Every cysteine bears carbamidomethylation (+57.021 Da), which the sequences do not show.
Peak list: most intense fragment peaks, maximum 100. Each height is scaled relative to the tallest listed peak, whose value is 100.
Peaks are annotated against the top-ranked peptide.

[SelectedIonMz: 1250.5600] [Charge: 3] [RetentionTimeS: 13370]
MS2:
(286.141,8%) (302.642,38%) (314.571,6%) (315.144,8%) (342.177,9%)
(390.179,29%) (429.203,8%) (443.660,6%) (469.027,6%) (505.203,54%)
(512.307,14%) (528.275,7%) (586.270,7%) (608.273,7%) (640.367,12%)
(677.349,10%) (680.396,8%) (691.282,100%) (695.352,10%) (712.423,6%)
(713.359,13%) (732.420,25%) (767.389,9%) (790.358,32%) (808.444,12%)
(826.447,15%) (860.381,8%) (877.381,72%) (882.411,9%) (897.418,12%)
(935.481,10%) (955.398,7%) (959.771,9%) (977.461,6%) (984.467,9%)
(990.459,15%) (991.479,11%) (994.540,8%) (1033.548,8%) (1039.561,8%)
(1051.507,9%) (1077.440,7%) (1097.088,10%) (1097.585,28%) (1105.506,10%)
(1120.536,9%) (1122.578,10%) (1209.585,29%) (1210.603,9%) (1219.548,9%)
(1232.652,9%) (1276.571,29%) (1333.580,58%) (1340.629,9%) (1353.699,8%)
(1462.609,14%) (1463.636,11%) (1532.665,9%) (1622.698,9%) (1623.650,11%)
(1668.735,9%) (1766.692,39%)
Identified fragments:
* 390.179 = y3 +YAH
* 505.203 = y4 +D
* 691.282 = y5 +W
* 790.358 = y6 +V
* 877.381 = y7 +S
* 990.459 = y8 +L
* 1105.506 = y9 +D
* 1219.548 = y10 +N
* 1276.571 = y11 +G
* 1333.580 = y12 +G
* 1462.609 = y13 +E
* 1766.692 = y16 +GSC
* 315.144 = b3 +GAW
* 713.359 = b7
* 826.447 = b8 +L
* 1353.699 = b13
* 695.352 = b7-H2O
* 808.444 = b8-H2O
* 994.540 = b10-H2O
* 1122.578 = b11-H2O
* 286.141 = PST internal
* 342.177 = VQN internal
* 512.307 = PSTLL internal
Proposed peptides: {"GAWPSTLLSVQNVIDCGNAGSCEGGNDLSVWDYAH": "90%"}
Theoretical neutral mass: 3748.6522 Da; Bonds covered: 16 of 34; Organism: Homo sapiens; Measured neutral mass: 3748.658 Da; Stretches of unproven order: G1-W3, P4-L7, S9-V13, I14-A19, G20-C22, Y33-H35

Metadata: Sample source (organism): Homo sapiens. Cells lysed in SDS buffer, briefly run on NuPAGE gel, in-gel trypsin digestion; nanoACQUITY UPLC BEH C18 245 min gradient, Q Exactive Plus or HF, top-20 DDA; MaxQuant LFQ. Conditions of this sample: strain: OVISE; material: cultured cells; genotype: ARID1A mutant with tet-inducible wild-type ARID1A; treatment: vehicle (DMSO); time: 96 h; medium: RPMI 1640 with 10% fetal calf serum. MS2 fragmentation method: HCD.